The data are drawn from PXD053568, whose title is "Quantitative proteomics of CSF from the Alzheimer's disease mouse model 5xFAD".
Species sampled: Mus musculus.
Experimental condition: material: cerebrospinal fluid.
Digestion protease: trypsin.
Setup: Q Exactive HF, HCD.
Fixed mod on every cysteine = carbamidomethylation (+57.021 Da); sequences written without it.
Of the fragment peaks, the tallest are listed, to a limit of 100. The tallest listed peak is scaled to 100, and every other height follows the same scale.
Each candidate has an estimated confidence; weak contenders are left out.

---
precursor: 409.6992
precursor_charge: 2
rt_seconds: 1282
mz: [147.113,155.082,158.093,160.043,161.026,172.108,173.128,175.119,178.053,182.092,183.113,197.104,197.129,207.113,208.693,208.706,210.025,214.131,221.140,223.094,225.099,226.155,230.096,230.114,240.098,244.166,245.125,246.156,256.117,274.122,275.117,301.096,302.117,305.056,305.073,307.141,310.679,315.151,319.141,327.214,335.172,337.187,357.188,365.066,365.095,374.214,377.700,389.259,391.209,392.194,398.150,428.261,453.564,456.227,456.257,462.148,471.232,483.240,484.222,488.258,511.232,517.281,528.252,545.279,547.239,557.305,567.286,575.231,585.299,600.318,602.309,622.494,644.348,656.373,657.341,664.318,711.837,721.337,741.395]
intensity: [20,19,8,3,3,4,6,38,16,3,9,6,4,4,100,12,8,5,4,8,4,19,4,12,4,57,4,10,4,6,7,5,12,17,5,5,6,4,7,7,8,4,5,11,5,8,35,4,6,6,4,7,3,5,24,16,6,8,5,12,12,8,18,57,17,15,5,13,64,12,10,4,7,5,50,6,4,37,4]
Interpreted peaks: y1 at 147.113, y2 at 244.166, y4 at 517.281, y5 at 664.318, y6 at 721.337, b2 at 155.082, b3 at 302.117, b4 at 462.148, b5 at 575.231, y2-H2O at 226.155, y5-CH4SO at 600.318, y6-CH4SO at 657.341, b4-CH4SO at 398.150, b5-CH4SO at 511.232, a3 at 274.122, a5 at 547.239, precursor-CH4SO^2 at 377.700
Top hit: PGM[+15.9949]CLPK (confidence 99%)
Calculated mass: 817.3826 Da | Explained intensity: 34% | Bond coverage: 6 of 6 | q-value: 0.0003 | Protein's organism: Mus musculus | Observed mass: 817.384 Da